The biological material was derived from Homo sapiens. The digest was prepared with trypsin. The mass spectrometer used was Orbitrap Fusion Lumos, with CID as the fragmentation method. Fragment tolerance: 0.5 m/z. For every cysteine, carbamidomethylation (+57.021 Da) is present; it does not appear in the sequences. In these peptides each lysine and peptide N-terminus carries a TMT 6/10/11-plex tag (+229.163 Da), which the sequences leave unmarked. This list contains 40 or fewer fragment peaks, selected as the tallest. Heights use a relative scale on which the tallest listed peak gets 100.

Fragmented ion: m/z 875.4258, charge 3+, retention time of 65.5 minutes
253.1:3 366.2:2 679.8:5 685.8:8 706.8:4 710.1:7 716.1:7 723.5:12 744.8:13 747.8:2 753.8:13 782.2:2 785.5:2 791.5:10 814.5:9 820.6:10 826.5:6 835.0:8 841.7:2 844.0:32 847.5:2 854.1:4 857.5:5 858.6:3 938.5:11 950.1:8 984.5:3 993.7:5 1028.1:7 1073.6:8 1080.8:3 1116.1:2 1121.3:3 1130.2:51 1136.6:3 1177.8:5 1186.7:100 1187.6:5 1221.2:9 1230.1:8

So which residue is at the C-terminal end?
Methionine, M.

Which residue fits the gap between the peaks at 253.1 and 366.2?
Spacing 113.1 -> leucine or isoleucine (L/I), residue mass 113.1.

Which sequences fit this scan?
1) IQHSITAQDHQPTPDSCIISM[Oxidation] - 0.99

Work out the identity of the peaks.
1186.7 is b19 2+, 1130.2 is b18 2+, 844.0 is b13 2+, 744.8 is b11 2+, 753.8 is b18 3+, 938.5 is y8, 820.6 is b20 3+, 791.5 is b5-NH3 or b19 3+, 1221.2 is b20-H2O 2+, 835.0 is b13-H2O 2+, 950.1 is b15 2+, 1073.6 is b17 2+, 1230.1 is b20 2+, 1177.8 is b19-H2O 2+, 993.7 is b16 2+, 1136.6 is y10, 253.1 is y2, 984.5 is b16-H2O 2+, 366.2 is y3

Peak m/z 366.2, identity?
m/z 366.2 corresponds to y3, i.e. the last 3 residues (ISM), charge 1+.

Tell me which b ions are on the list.
b11, b13, b15, b16, b17, b18, b19 and b20.

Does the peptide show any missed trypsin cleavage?
Missed sites: 0.

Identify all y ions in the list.
y2, y3, y8 and y10.